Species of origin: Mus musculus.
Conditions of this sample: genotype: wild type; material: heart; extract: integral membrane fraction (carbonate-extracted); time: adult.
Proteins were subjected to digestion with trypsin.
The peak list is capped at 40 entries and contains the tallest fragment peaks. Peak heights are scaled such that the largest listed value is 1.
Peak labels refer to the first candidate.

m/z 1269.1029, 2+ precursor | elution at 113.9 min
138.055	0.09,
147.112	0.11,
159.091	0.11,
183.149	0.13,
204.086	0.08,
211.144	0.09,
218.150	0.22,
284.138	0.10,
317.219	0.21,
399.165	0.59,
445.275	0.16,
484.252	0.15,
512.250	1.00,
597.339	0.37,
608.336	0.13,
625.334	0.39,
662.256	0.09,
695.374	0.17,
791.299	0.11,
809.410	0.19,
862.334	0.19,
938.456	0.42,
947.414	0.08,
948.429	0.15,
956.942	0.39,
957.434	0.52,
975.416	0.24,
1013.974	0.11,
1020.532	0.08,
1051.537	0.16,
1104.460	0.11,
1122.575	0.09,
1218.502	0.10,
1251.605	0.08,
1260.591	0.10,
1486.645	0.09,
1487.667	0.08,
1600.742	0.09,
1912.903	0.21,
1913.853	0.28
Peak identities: y1 +K 147.112, y2 +A 218.150, y3 +V 317.219, y4 +Q 445.275, y5 +Y 608.336, y6 +S 695.374, y7 +N 809.410, y8 +E 938.456, y9 +I 1051.537, y10 +A 1122.575, y11 +E 1251.605, y16(2+) 956.942, b2 +LP 211.144, b4 +WD 512.250, b5 +I 625.334, b12 1486.645, y16-NH3(2+) 948.429, a2 183.149, a4 484.252, a5 597.339, p-NH3(2+) 1260.591, int PW 284.138, int PWD 399.165, int PEQC(+47.98)R 662.256, int PEQC(+47.98)RE 791.299, W immonium 159.091
ID: LPWDIPEQC(+47.98)REAIENSYQVAK [likely, 80%] / none of these [long shot, 20%]